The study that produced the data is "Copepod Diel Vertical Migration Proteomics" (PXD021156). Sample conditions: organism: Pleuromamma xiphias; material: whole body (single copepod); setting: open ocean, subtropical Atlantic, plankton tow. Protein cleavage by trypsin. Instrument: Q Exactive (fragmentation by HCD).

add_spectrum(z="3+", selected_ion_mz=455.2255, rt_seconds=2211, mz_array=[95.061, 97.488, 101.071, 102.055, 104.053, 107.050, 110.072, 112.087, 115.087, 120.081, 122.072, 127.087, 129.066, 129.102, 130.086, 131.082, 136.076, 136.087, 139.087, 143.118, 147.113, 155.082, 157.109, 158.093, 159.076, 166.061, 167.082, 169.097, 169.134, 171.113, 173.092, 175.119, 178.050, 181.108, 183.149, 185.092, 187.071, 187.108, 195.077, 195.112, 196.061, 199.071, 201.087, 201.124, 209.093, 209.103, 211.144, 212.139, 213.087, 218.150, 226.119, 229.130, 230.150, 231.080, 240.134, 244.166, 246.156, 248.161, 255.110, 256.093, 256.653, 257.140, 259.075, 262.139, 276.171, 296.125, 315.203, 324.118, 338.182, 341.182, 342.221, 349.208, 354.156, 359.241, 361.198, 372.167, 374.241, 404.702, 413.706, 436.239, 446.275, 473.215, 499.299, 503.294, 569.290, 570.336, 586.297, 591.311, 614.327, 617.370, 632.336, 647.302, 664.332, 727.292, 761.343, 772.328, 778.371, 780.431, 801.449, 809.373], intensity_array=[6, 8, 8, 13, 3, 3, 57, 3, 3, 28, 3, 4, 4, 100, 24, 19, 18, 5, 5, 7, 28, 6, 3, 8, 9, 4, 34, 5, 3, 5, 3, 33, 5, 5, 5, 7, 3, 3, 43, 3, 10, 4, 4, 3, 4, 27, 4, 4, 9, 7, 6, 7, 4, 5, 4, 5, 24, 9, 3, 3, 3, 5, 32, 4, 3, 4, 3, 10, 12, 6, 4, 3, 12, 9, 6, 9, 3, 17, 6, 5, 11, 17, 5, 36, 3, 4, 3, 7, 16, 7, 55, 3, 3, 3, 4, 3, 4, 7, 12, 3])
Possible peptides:
  HAYTLNNNSTTK - 99%
Molecular formula: C57H90N18O21
Monoisotopic mass: 1362.6528 Da
Precursor error: +1.4 ppm
Intensity explained: 32%
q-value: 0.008
Residues whose order the peaks leave open: H1-A2
Peak assignments: y1-H2O at 129.102, imm(H) at 110.072, y1 at 147.113, b2 at 209.103, y1-NH3 at 130.086, imm(Y) at 136.076, b4 at 473.215, b3-H2O at 354.156, y2 at 248.161, b3 at 372.167, y4 at 436.239, a2 at 181.108, y7-NH3 at 761.343, y2-H2O at 230.150, y7 at 778.371, y6 at 664.332, b5 at 586.297, y6-NH3 at 647.302, y3 at 349.208